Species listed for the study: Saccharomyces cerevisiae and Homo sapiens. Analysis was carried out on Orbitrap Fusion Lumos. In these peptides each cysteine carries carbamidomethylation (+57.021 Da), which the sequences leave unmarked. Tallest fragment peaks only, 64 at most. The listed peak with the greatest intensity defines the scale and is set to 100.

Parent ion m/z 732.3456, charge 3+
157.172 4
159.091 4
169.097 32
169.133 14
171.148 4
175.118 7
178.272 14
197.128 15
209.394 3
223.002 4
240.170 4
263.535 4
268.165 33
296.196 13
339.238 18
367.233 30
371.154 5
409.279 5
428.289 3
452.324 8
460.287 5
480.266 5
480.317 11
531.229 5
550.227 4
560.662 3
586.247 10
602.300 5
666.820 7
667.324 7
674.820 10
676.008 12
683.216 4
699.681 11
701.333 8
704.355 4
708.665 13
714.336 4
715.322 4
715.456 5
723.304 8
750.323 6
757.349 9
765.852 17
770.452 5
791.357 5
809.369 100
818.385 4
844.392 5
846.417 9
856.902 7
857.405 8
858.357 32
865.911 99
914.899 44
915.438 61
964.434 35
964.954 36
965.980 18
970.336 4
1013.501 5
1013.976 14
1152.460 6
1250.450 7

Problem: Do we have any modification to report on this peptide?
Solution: Yes, the peptide is modified: phosphorylation on S8.

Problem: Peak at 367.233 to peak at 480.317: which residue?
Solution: With a residue mass of 113.084, leucine or isoleucine (L/I) matches the gap of 113.084.

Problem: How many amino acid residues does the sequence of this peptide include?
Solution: The peptide has 19 residues.

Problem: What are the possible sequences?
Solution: APVVISES[+79.9663]EEDEDRVAITR - very strong, 99%

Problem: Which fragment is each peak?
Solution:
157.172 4 ?
159.091 4 ?
169.097 32 b(2)
169.133 14 PV-CO internal
171.148 4 ?
175.118 7 y(1)
178.272 14 ?
197.128 15 PV internal
209.394 3 ?
223.002 4 ?
240.170 4 a(3)
263.535 4 ?
268.165 33 b(3)
296.196 13 PVV internal
339.238 18 a(4)
367.233 30 b(4)
371.154 5 ?
409.279 5 PVVI internal
428.289 3 ?
452.324 8 a(5)
460.287 5 y(4)
480.266 5 y(8)++
480.317 11 b(5)
531.229 5 ?
550.227 4 ?
560.662 3 ?
586.247 10 ?
602.300 5 y(10)++
666.820 7 y(11)++
667.324 7 y(11)++ M+1
674.820 10 ?
676.008 12 ?
683.216 4 ?
699.681 11 precursor-H3PO4+++
701.333 8 y(12)-H3PO4++
704.355 4 ?
708.665 13 y(18)+++
714.336 4 ?
715.322 4 ?
715.456 5 y(6)
723.304 8 ?
750.323 6 y(12)++
757.349 9 ?
765.852 17 y(13)-H3PO4++
770.452 5 ?
791.357 5 ?
809.369 100 y(14)-H3PO4++
818.385 4 ?
844.392 5 ?
846.417 9 ?
856.902 7 ?
857.405 8 ?
858.357 32 y(14)++
865.911 99 y(15)-H3PO4++
914.899 44 y(15)++
915.438 61 y(16)-H3PO4++
964.434 35 y(16)++
964.954 36 ?
965.980 18 ?
970.336 4 ?
1013.501 5 y(18)-H3PO4++
1013.976 14 y(17)++
1152.460 6 ?
1250.450 7 ?